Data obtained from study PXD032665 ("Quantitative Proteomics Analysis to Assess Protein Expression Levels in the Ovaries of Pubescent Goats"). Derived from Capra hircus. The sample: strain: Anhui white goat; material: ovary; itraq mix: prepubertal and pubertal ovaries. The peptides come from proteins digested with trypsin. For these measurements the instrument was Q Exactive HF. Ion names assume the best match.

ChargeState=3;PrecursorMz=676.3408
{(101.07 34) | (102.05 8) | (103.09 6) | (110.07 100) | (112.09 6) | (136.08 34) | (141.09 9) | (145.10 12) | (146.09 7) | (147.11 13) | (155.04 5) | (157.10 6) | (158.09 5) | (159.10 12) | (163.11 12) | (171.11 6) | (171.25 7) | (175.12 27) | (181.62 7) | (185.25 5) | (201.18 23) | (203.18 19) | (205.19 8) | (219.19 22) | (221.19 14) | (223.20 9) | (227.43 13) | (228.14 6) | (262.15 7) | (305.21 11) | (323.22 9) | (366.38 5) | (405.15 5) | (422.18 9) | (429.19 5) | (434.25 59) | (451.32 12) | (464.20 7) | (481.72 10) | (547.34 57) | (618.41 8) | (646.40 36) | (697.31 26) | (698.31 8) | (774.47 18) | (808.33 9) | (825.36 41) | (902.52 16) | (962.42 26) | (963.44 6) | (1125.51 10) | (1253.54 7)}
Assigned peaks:
175.12 y1
262.15 y2
422.18 y3
697.31 y5
825.36 y6
962.42 y7
481.72 y7^2
1125.51 y8
1253.54 y9
434.25 b1
547.34 b2
646.40 b3
774.47 b4
902.52 b5
158.09 y1-NH3
405.15 y3-NH3
808.33 y6-NH3
618.41 a3
228.14 internal VQ
101.07 immonium Q
102.05 immonium E
110.07 immonium H
112.09 immonium R-NH3
136.08 immonium Y
Peptide call: (itraq8)-ELVQQYHQFQC(cam)SR (confidence 0.99)
Modified residues: an iTRAQ 8-plex tag on the N-terminus and carbamidomethylation on C11
Theoretical neutral mass: 2025.9997 Da
Matched intensity: 67%
Cleavages seen: 11 of 12
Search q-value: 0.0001
Neutral mass: 2026.001 Da
Order not fixed by the main ion series: F9-Q10